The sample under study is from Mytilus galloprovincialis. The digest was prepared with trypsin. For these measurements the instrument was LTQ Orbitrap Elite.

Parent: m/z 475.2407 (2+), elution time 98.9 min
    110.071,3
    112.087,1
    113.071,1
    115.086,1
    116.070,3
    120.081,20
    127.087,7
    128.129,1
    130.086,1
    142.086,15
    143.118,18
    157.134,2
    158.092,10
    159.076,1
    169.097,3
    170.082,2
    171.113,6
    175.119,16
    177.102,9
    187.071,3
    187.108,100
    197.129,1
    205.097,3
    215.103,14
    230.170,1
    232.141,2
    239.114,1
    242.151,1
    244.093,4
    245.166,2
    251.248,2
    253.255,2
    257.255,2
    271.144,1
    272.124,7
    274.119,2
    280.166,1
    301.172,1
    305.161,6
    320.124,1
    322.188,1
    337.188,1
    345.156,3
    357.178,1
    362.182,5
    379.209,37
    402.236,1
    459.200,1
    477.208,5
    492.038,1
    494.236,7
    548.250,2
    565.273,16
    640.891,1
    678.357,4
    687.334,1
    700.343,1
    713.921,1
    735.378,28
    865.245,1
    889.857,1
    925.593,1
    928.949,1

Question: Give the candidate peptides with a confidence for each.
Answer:
1. DVGLADGFR | confident, 99%

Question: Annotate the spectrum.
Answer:
112.09 imm. R-NH3
120.08 imm. F
143.12 internal-GL-CO
158.09 y1-NH3
159.08 internal-AD-CO
171.11 internal-GL
175.12 y1
177.10 internal-GF-CO
187.07 internal-AD
187.11 a2
205.10 internal-GF
215.10 b2
242.15 internal-GLA
244.09 internal-ADG
272.12 b3
305.16 y2-NH3
320.12 internal-DGF
322.19 y2
357.18 internal-GLAD
362.18 y3-NH3
379.21 y3
477.21 y4-NH3
494.24 y4
548.25 y5-NH3
565.27 y5
678.36 y6
735.38 y7

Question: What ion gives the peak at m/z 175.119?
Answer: The peak at m/z 175.119 is assigned to y1, which represents the last residue (R), charge 1+.

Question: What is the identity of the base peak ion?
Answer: Peak m/z 187.108 -> a2: the first 2 residues (DV), charge 1+, minus CO.

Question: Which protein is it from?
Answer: Histidine triad (HIT) family protein (MGAL_10B094417, A0A8B6C7Q3), residues 87 to 95.

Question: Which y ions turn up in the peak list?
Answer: y1, y2, y3, y4, y5, y6 and y7.